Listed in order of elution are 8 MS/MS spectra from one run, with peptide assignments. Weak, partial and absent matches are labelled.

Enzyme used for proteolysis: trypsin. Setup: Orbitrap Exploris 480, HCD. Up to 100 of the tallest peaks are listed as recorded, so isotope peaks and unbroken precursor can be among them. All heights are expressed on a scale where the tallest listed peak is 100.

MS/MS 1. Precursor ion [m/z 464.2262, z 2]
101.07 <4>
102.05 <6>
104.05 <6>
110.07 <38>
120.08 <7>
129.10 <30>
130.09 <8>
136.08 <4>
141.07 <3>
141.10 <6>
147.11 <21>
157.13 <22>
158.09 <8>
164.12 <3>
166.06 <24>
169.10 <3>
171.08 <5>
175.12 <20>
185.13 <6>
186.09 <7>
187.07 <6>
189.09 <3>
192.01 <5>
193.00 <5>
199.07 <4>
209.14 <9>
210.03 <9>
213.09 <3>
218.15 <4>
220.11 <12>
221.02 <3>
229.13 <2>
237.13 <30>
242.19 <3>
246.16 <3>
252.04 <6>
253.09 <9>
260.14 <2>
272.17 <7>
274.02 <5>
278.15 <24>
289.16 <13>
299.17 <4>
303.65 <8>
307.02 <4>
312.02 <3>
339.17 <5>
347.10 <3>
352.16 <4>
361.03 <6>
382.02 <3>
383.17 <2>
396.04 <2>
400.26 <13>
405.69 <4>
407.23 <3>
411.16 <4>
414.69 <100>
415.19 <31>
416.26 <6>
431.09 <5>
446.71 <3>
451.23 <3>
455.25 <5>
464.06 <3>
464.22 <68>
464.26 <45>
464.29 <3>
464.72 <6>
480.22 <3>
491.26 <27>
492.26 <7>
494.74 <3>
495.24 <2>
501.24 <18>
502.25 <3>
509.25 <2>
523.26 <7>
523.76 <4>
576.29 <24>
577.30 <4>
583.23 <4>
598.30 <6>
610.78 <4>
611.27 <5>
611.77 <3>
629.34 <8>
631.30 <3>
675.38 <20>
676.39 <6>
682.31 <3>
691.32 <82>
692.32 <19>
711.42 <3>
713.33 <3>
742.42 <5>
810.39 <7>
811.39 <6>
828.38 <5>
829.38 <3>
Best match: VHDC(cam)AVAR
Confidence: almost certain, 99%
Monoisotopic mass: 926.4392 Da
Cleavage: one end was not made by the enzyme
Assignments: 175.12 y1 | 246.16 y2 | 416.26 y4 | 576.29 y5 | 691.32 y6 | 828.38 y7 | 414.69 y7++ | 237.13 b2 | 352.16 b3 | 583.23 b5 | 158.09 y1-NH3 | 229.13 y2-NH3 | 405.69 y7-H2O++ | 209.14 a2 | 253.09 HD internal | 347.10 DC(cam)A internal | 110.07 immonium H | 415.19 y7++ isotope | 577.30 y5 isotope | 692.32 y6 isotope | 829.38 y7 isotope

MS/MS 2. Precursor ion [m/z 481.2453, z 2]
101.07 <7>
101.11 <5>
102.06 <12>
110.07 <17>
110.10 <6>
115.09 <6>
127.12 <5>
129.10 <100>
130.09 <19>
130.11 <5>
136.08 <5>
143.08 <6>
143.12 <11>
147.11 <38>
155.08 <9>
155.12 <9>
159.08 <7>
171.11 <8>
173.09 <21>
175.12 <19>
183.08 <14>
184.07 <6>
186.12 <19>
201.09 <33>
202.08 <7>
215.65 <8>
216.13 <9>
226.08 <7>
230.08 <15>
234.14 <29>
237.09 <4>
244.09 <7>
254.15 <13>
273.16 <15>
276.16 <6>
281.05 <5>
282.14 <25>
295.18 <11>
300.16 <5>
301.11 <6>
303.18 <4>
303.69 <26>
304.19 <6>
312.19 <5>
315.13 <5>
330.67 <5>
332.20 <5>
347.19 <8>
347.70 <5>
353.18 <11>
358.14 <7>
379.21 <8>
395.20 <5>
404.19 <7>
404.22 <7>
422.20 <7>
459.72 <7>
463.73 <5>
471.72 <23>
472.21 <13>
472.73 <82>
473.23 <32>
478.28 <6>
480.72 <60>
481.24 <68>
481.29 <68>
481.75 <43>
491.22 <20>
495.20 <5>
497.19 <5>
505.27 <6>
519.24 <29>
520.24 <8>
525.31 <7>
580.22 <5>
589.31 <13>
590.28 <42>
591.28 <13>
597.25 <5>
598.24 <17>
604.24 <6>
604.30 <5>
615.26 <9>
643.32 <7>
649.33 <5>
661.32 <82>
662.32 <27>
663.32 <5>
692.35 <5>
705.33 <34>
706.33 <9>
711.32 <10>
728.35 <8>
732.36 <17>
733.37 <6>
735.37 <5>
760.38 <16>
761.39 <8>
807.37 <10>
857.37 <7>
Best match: (+26)-KDDETLSK
Confidence: highly likely, 90%
Monoisotopic mass: 960.4764 Da
Assignments: 147.11 y1 | 234.14 y2 | 692.35 y6 | 807.37 y7 | 404.19 y7++ | 155.12 b1 | 615.26 b5 | 728.35 b6 | 129.10 y1-H2O | 130.09 y1-NH3 | 216.13 y2-H2O | 497.19 b4-NH3 | 597.25 b5-H2O | 598.24 b5-NH3 | 711.32 b6-NH3 | 127.12 a1 | 472.73 precursor-NH3++ | 481.24 precursor++ | 101.11 immonium K | 102.06 immonium E | 130.11 y1-H2O isotope | 473.23 precursor-NH3++ isotope | 481.75 precursor++ isotope

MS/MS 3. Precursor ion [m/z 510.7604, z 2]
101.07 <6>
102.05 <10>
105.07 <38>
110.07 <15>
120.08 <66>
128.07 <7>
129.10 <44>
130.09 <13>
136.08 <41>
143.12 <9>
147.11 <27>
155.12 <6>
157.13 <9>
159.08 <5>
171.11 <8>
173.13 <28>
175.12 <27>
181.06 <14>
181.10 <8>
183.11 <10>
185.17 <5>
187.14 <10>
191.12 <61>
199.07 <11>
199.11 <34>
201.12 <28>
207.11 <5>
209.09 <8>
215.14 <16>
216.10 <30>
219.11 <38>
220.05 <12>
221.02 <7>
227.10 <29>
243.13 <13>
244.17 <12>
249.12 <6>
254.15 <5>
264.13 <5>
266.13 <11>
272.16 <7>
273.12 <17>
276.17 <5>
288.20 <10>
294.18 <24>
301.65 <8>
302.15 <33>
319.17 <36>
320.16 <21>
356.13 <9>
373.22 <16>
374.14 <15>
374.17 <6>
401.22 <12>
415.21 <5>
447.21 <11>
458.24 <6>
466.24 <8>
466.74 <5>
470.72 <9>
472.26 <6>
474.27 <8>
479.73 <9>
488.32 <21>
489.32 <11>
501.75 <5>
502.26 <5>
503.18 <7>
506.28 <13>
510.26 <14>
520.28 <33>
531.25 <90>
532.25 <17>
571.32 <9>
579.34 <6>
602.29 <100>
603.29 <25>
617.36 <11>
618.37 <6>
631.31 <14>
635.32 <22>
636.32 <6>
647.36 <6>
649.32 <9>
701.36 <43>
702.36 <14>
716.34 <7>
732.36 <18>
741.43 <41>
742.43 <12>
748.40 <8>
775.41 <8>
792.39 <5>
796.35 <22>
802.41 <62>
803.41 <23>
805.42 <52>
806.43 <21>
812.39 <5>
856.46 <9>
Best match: AFTVAPDGSR
Confidence: almost certain, 99%
Monoisotopic mass: 1019.5036 Da
Assignments: 175.12 y1 | 319.17 y3 | 531.25 y5 | 266.13 y5++ | 602.29 y6 | 301.65 y6++ | 701.36 y7 | 802.41 y8 | 219.11 b2 | 320.16 b3 | 466.24 y9-H2O++ | 302.15 b3-H2O | 401.22 b4-H2O | 472.26 b5-H2O | 191.12 a2 | 501.75 precursor-H2O++ | 254.15 TVA-H2O internal | 272.16 TVA internal | 120.08 immonium F | 466.74 y9-H2O++ isotope | 502.26 precursor-H2O++ isotope | 532.25 y5 isotope | 603.29 y6 isotope | 702.36 y7 isotope | 803.41 y8 isotope

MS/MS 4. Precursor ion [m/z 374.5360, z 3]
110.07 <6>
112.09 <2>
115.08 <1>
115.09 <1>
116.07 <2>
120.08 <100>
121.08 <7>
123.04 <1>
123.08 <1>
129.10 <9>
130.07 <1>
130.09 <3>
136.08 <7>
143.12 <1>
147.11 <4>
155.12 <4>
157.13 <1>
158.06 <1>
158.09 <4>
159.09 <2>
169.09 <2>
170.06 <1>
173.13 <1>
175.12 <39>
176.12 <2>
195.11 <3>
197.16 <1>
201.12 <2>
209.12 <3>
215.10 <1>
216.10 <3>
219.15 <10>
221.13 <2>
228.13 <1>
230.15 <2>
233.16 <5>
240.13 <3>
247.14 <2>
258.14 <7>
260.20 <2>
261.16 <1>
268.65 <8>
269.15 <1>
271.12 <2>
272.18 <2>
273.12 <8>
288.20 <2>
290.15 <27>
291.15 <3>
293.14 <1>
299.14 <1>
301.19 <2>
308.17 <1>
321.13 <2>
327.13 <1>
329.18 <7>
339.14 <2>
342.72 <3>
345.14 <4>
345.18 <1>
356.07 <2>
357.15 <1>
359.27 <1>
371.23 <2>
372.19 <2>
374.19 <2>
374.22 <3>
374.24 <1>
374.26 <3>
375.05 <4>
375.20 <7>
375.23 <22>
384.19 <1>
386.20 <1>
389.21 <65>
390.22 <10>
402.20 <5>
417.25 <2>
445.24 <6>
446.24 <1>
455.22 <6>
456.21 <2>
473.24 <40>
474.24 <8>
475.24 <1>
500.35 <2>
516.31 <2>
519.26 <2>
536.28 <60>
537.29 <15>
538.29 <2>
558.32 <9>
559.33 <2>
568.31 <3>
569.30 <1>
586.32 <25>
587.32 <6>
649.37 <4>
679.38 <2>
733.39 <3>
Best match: KESGALFVDR
Confidence: almost certain, 99%
Monoisotopic mass: 1120.5877 Da
Cleavage: one end was not made by the enzyme
Assignments: 175.12 y1 | 290.15 y2 | 389.21 y3 | 195.11 y3++ | 536.28 y4 | 268.65 y4++ | 649.37 y5 | 258.14 b2 | 345.18 b3 | 402.20 b4 | 473.24 b5 | 586.32 b6 | 733.39 b7 | 158.09 y1-NH3 | 273.12 y2-NH3 | 372.19 y3-NH3 | 519.26 y4-NH3 | 240.13 b2-H2O | 384.19 b4-H2O | 455.22 b5-H2O | 456.21 b5-NH3 | 568.31 b6-H2O | 230.15 a2 | 445.24 a5 | 558.32 a6 | 215.10 VD internal | 216.10 SGA internal | 219.15 FV-CO internal | 233.16 LF-CO internal | 247.14 FV internal | 261.16 LF internal | 329.18 SGAL internal | 345.14 ESGA internal | 112.09 immonium R-NH3 | 120.08 immonium F | 121.08 immonium F isotope | 176.12 y1 isotope | 269.15 y4++ isotope | 291.15 y2 isotope | 390.22 y3 isotope | 446.24 a5 isotope | 474.24 b5 isotope | 475.24 b5 2nd isotope | 537.29 y4 isotope | 538.29 y4 2nd isotope | 559.33 a6 isotope | 587.32 b6 isotope

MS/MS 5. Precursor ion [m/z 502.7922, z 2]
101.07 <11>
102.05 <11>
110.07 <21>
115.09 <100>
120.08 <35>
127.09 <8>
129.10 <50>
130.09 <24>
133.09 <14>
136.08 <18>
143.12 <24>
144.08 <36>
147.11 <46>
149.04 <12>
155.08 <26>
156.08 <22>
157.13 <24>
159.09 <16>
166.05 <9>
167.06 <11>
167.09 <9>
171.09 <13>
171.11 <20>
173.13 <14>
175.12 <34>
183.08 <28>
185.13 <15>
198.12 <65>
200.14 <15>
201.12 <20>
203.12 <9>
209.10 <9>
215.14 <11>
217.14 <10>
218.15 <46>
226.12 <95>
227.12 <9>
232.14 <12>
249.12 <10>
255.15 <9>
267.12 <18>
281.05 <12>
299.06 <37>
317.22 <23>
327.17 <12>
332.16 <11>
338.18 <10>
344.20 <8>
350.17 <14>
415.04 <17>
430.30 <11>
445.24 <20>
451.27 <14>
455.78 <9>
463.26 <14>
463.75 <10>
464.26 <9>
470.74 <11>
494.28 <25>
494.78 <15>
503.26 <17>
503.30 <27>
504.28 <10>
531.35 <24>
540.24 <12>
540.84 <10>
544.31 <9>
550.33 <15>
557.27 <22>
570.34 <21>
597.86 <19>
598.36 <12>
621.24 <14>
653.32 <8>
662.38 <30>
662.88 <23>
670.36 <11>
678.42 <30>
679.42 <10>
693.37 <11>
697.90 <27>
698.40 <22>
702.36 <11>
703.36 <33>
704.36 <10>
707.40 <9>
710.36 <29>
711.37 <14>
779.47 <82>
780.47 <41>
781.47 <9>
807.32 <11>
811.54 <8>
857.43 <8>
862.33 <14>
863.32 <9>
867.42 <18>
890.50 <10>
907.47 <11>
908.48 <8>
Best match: (+26)-AQTFTLVAK
Confidence: highly likely, 90%
Monoisotopic mass: 1003.5702 Da
Assignments: 147.11 y1 | 218.15 y2 | 317.22 y3 | 430.30 y4 | 531.35 y5 | 678.42 y6 | 779.47 y7 | 226.12 b2 | 327.17 b3 | 129.10 y1-H2O | 130.09 y1-NH3 | 200.14 y2-H2O | 201.12 y2-NH3 | 890.50 y8-NH3 | 557.27 b5-H2O | 670.36 b6-H2O | 198.12 a2 | 494.28 precursor-NH3++ | 332.16 TFT-H2O internal | 350.17 TFT internal | 463.26 TFTL internal | 101.07 immonium Q | 120.08 immonium F | 227.12 b2 isotope | 464.26 TFTL internal isotope | 494.78 precursor-NH3++ isotope | 679.42 y6 isotope | 780.47 y7 isotope | 781.47 y7 2nd isotope

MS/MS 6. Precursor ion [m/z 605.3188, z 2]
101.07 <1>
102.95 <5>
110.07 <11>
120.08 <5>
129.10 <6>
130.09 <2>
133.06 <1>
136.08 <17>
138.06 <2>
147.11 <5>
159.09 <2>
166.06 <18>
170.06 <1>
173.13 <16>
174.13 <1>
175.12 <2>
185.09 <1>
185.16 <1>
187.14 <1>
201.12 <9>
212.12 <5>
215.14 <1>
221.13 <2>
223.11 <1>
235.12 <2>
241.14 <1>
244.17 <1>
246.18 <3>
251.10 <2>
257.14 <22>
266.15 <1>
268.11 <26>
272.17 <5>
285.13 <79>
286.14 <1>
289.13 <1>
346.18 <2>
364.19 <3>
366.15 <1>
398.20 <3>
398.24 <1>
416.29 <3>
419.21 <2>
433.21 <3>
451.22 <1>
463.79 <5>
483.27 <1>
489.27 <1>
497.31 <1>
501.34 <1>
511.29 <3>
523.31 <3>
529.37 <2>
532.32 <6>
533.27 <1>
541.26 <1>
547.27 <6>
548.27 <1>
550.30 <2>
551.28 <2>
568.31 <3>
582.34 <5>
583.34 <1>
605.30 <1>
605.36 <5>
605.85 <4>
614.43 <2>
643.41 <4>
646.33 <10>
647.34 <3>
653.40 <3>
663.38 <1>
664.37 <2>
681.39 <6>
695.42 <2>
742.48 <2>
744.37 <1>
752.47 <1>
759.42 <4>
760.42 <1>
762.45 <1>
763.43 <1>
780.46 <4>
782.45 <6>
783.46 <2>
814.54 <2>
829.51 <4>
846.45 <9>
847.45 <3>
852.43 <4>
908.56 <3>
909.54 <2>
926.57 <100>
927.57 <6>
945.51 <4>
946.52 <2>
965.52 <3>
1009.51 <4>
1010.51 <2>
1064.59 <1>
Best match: SLYSIVQM(ox)PR
Confidence: almost certain, 99%
Monoisotopic mass: 1208.6223 Da
Cleavage: one end was not made by the enzyme
Assignments: 175.12 y1 | 272.17 y2 | 419.21 y3 | 547.27 y4 | 646.33 y5 | 759.42 y6 | 846.45 y7 | 1009.51 y8 | 201.12 b2 | 364.19 b3 | 451.22 b4 | 483.27 y4-CH4SO | 582.34 y5-CH4SO | 695.42 y6-CH4SO | 782.45 y7-CH4SO | 945.51 y8-CH4SO | 346.18 b3-H2O | 433.21 b4-H2O | 173.13 a2 | 101.07 immonium Q | 136.08 immonium Y | 174.13 a2 isotope | 548.27 y4 isotope | 583.34 y5-CH4SO isotope | 647.34 y5 isotope | 760.42 y6 isotope | 783.46 y7-CH4SO isotope | 847.45 y7 isotope | 946.52 y8-CH4SO isotope | 1010.51 y8 isotope

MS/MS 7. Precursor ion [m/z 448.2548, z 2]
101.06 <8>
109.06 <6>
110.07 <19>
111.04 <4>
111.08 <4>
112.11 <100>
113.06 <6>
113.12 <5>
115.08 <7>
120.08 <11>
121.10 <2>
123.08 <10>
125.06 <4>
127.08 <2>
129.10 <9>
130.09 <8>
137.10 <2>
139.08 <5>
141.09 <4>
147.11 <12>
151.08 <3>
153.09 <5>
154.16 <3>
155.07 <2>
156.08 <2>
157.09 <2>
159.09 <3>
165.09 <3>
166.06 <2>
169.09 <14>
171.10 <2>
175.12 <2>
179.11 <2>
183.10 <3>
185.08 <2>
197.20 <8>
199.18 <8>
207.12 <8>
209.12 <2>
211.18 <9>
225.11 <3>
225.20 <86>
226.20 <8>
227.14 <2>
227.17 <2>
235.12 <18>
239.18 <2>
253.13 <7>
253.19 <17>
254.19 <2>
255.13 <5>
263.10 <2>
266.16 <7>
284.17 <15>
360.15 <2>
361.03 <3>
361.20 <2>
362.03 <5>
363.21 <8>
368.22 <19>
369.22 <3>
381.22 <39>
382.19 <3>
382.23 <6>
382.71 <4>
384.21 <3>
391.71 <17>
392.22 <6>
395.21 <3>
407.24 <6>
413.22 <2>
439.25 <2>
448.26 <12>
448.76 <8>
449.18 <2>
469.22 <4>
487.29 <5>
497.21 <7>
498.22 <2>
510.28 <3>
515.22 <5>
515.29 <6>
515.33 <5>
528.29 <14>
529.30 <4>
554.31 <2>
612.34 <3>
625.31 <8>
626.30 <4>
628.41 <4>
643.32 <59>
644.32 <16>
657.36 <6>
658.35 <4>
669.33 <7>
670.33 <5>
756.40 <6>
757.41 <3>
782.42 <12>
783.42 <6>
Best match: (+26)-ILDFPHK
Confidence: about even, 40%
Alternatives: something unlisted, about even, 60%
Assignments: 147.11 y1 | 284.17 y2 | 381.22 y3 | 528.29 y4 | 643.32 y5 | 756.40 y6 | 253.19 b2 | 368.22 b3 | 515.29 b4 | 612.34 b5 | 129.10 y1-H2O | 130.09 y1-NH3 | 266.16 y2-H2O | 363.21 y3-H2O | 510.28 y4-H2O | 625.31 y5-H2O | 112.11 a1 | 225.20 a2 | 487.29 a4 | 439.25 precursor-H2O++ | 448.26 precursor++ | 207.12 PH-CO internal | 235.12 PH internal | 263.10 DF internal | 360.15 DFP internal | 382.19 FPH internal | 497.21 DFPH internal | 110.07 immonium H | 120.08 immonium F | 113.12 a1 isotope | 226.20 a2 isotope | 254.19 b2 isotope | 369.22 b3 isotope | 382.23 y3 isotope | 448.76 precursor++ isotope | 498.22 DFPH internal isotope | 529.30 y4 isotope | 644.32 y5 isotope | 757.41 y6 isotope

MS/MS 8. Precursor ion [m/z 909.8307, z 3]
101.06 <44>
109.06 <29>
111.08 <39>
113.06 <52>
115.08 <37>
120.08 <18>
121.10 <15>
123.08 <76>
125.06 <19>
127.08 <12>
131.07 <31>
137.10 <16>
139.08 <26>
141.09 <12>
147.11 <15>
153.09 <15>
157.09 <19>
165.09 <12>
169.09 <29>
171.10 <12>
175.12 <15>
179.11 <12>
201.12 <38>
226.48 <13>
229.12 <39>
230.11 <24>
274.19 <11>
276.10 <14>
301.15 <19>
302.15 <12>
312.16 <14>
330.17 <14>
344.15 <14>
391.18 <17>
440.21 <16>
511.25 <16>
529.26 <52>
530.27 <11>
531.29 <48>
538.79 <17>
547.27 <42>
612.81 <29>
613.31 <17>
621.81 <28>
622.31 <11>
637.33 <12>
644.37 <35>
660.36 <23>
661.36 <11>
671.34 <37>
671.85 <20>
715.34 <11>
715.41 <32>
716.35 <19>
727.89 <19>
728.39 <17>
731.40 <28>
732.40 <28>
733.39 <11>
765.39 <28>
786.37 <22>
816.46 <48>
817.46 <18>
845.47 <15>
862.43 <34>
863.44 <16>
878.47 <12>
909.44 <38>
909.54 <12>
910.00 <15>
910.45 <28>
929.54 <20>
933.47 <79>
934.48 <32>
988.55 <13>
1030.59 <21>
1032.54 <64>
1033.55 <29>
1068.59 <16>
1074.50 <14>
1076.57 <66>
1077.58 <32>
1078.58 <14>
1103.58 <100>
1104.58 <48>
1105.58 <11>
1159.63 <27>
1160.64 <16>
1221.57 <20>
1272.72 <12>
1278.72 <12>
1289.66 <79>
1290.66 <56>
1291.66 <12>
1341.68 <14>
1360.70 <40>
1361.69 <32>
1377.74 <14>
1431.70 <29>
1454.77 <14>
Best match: VTGSLHM(ox)TVQTAVLIETLTALGAEVR picked at isotope +1
Confidence: almost certain, 99%
Monoisotopic mass: 2725.4684 Da
Assignments: 175.12 y1 | 274.19 y2 | 531.29 y5 | 644.37 y6 | 715.41 y7 | 816.46 y8 | 929.54 y9 | 1030.59 y10 | 1159.63 y11 | 1272.72 y12 | 201.12 b2 | 621.81 b12++ | 1341.68 b13 | 671.34 b13++ | 1454.77 b14 | 727.89 b14++ | 612.81 b12-H2O++ | 301.15 QTA internal | 613.31 b12-H2O++ isotope | 622.31 b12++ isotope | 671.85 b13++ isotope | 728.39 b14++ isotope | 817.46 y8 isotope | 1160.64 y11 isotope